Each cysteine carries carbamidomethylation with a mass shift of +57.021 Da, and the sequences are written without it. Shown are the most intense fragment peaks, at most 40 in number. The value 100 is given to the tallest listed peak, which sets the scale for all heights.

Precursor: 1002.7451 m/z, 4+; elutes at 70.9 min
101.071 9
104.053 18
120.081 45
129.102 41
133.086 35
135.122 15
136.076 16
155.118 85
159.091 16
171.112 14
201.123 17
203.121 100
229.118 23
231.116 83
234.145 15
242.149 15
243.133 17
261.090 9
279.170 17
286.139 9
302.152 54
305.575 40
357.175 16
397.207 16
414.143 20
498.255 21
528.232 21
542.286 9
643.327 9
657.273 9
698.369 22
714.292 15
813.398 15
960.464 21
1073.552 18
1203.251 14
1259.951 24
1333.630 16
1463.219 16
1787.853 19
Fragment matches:
* 234.145 = y2+ +SK
* 397.207 = y3+ +Y
* 498.255 = y4+ +T
* 698.369 = y6+ +SI
* 813.398 = y7+ +D
* 960.464 = y8+ +F
* 1073.552 = y9+ +L
* 1333.630 = y11+ +ME
* 1463.219 = y26++
* 231.116 = b2+ +VM
* 302.152 = b3+ +A
* 129.102 = y1-H2O+
* 203.121 = a2+
* 171.112 = int(AV)
* 201.123 = int(LS)
* 242.149 = int(QI)
* 243.133 = int(EI)
* 261.090 = int(ME)
* 286.139 = int(AVD)
* 357.175 = int(DQI)
* 101.071 = immonium Q
* 104.053 = immonium M
* 120.081 = immonium F
* 136.076 = immonium Y
Possible peptides:
1. VMAVDALASSHPLSSPADEIKTPDQIMELFDSITYSK isolated at M+1, moderate
2. VMAVDALASSHPLSSPADEIKTPDQ(+0.98)IMELFDSITYSK, very weak
Protein match: Aminopeptidase N (Anpep, P97449)
Organism: Mus musculus
Neutral mass: 4006.951 Da (M+1 peak)

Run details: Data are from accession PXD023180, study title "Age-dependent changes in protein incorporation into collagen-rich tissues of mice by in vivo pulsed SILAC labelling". Organism of origin: Mus musculus. Sample details: treatment: pulsed SILAC heavy lysine diet. The enzyme used for digestion was trypsin. Precursor fragmentation: HCD.